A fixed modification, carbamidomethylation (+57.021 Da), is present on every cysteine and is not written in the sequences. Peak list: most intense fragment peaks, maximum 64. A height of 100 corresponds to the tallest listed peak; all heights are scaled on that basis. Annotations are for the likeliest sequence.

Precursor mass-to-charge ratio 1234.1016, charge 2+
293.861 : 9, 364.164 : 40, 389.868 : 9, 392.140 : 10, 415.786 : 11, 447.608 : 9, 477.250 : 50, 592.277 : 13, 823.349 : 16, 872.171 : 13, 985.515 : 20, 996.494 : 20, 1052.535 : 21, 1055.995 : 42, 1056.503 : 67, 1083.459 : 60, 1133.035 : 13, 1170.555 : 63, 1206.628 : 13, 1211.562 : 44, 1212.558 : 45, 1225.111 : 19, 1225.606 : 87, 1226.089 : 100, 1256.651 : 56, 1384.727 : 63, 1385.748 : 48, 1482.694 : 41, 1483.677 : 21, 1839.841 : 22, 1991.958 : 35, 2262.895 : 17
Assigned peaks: {"y3+": 364.16, "y4+": 477.25, "y5+": 592.28, "y7+": 823.35, "y9+": 1083.46, "y10+": 1211.56, "y12+": 1482.69, "y15+": 1839.84, "y18++": 1056.00, "b9+": 985.52, "b11+": 1256.65, "b12+": 1384.73, "b18++": 1052.54, "precursor-H2O++": 1225.11, "precursor-NH3++": 1225.61, "y18++ M+1": 1056.50, "y10+ M+1": 1212.56}
Peptide candidates:
* KLDASILEDRDKPYACDICGK 90%
PTMs: only the fixed ones | Molecular formula: C104H171N29O36S2 | Precursor error: +0.1 ppm | Explained intensity: 64% | Bonds covered: 9 of 20 | Protein match: Zinc finger protein ubi-d4 (DPF2, Q92785) | Protein's organism: Homo sapiens

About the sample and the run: The sample originates from Homo sapiens. The study identifies SUMO-2 target proteins whose SUMOylation changes under replication stress in human cells. U2OS cells expressing His10-SUMO-2 were treated with hydroxyurea for 0, 2 or 24 hours, with parental U2OS cells as purification control, in five biological replicates; a site-specific approach mapped SUMO-2 acceptor lysines. Conditions of this sample: strain: U2OS; treatment: untreated; time: 0 h; extract: His10-SUMO-2 conjugate purification (denaturing). Digestion was done with trypsin. Spectra were acquired by HCD fragmentation.